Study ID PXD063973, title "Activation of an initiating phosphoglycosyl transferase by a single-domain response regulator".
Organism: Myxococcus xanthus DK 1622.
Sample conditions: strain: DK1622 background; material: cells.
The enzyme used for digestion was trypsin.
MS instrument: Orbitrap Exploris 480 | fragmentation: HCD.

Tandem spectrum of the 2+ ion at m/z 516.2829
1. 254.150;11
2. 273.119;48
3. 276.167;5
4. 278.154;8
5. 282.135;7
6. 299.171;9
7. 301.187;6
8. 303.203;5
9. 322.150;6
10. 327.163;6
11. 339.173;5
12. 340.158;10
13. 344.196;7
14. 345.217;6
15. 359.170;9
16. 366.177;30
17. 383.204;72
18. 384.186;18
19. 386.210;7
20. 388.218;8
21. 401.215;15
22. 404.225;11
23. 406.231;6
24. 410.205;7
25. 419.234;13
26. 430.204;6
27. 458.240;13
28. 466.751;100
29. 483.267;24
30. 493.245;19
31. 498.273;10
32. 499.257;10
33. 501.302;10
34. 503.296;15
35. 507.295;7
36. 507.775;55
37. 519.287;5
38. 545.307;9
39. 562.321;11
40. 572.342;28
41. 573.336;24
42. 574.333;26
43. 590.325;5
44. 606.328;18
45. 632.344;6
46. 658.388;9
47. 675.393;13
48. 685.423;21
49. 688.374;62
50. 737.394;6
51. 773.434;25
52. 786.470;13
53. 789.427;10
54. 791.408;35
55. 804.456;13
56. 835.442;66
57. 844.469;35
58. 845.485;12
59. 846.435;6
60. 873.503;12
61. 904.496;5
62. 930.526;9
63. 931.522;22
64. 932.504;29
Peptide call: VPFNAVQTR
Estimated confidence: 99%
Other contenders: nothing close
Modifications: none | Monoisotopic mass: 1030.5560 Da | Mass error: -4.6 ppm | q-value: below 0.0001 | Protein: Polyketide synthase (MXAN_4292, Q1D4F6) | Location: 160-168 | Organism: Myxococcus xanthus | Precursor neutral mass: 1030.551 Da | Stretches of unproven order: T8-R9
Peaks accounted for:
1. 254.150;11 <n/a>
2. 273.119;48 <n/a>
3. 276.167;5 <y2+>
4. 278.154;8 <n/a>
5. 282.135;7 <n/a>
6. 299.171;9 <int. AVQ>
7. 301.187;6 <n/a>
8. 303.203;5 <n/a>
9. 322.150;6 <n/a>
10. 327.163;6 <n/a>
11. 339.173;5 <n/a>
12. 340.158;10 <n/a>
13. 344.196;7 <b3+>
14. 345.217;6 <n/a>
15. 359.170;9 <int. PFN>
16. 366.177;30 <n/a>
17. 383.204;72 <n/a>
18. 384.186;18 <n/a>
19. 386.210;7 <n/a>
20. 388.218;8 <n/a>
21. 401.215;15 <n/a>
22. 404.225;11 <y3+>
23. 406.231;6 <n/a>
24. 410.205;7 <n/a>
25. 419.234;13 <n/a>
26. 430.204;6 <n/a>
27. 458.240;13 <b4+>
28. 466.751;100 <y8++>
29. 483.267;24 <n/a>
30. 493.245;19 <n/a>
31. 498.273;10 <n/a>
32. 499.257;10 <n/a>
33. 501.302;10 <n/a>
34. 503.296;15 <y4+>
35. 507.295;7 <n/a>
36. 507.775;55 <precursor-NH3++>
37. 519.287;5 <n/a>
38. 545.307;9 <n/a>
39. 562.321;11 <n/a>
40. 572.342;28 <n/a>
41. 573.336;24 <n/a>
42. 574.333;26 <y5+>
43. 590.325;5 <n/a>
44. 606.328;18 <n/a>
45. 632.344;6 <n/a>
46. 658.388;9 <n/a>
47. 675.393;13 <n/a>
48. 685.423;21 <n/a>
49. 688.374;62 <y6+>
50. 737.394;6 <n/a>
51. 773.434;25 <n/a>
52. 786.470;13 <n/a>
53. 789.427;10 <n/a>
54. 791.408;35 <n/a>
55. 804.456;13 <n/a>
56. 835.442;66 <y7+>
57. 844.469;35 <n/a>
58. 845.485;12 <n/a>
59. 846.435;6 <n/a>
60. 873.503;12 <n/a>
61. 904.496;5 <n/a>
62. 930.526;9 <n/a>
63. 931.522;22 <n/a>
64. 932.504;29 <n/a>
Probably mixed in: TGSTLALSGPK, 2+, precursor 516.29. Ions: 301.187 is y3+ | 388.218 is y4+ | 501.302 is y5+ | 572.342 is y6+ | 685.423 is y7+ | 786.470 is y8+ | 873.503 is y9+ | 930.526 is y10+